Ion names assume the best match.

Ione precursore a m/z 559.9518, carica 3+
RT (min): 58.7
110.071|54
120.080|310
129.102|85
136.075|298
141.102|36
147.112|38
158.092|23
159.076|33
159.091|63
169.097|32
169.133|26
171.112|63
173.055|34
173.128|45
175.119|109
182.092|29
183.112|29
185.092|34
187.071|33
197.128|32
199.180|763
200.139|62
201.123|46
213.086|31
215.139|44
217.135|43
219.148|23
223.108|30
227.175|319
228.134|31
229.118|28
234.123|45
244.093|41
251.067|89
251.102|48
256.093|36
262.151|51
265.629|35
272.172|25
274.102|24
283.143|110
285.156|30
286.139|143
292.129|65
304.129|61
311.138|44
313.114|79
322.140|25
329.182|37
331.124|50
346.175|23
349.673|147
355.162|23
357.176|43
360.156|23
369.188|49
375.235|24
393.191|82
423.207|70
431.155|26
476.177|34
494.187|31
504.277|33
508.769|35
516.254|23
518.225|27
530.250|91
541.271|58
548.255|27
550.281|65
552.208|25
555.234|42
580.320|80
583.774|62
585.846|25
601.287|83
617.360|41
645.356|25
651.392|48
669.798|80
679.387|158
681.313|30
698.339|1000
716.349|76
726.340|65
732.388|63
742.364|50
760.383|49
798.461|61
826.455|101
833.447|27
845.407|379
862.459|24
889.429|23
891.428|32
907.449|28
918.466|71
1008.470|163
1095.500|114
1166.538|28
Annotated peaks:
m/z 175.119: y1 +R
m/z 262.151: y2 +S
m/z 393.191: y3 +M
m/z 601.287: y5 +PQ(-17.03)
m/z 698.339: y6 +P
m/z 349.673: y6++
m/z 845.407: y7 +F
m/z 423.207: y7++
m/z 1008.470: y8 +Y
m/z 1095.500: y9 +S
m/z 548.255: y9++
m/z 1166.538: y10 +A
m/z 583.774: y10++
m/z 669.798: y12++ +GD
m/z 726.340: y13++ +I
m/z 227.175: b2 +II
m/z 833.447: b8
m/z 158.092: y1-NH3
m/z 681.313: y6-NH3
m/z 199.180: a2
m/z 159.076: int. AS
m/z 171.112: int. IG
m/z 173.055: int. GD
m/z 187.071: int. DA
m/z 244.093: int. GDA
m/z 286.139: int. IGD
m/z 304.129: int. ASY-H2O
m/z 322.140: int. ASY
m/z 120.080: immonium F
m/z 136.075: immonium Y
Putative peptide: IIIGDASYFPPQ(-17.03)MSR (prob. 0.40)
Neutral mass: 1676.834 Da

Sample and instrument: The study asks whether two mirusvirus-like genomic elements in the marine protist Aurantiochytrium limacinum, an episome (AurliV-1) and a chromosomal integrant (AurliV-2), are expressed and produce virions. Proteomes of cells grown in standard medium and under starvation were compared by label-free DDA and DIA LC-MS/MS to detect and quantify viral proteins. Protein cleavage by trypsin. The peptide ions were fragmented by HCD; the mass spectrometer was Orbitrap Fusion Lumos.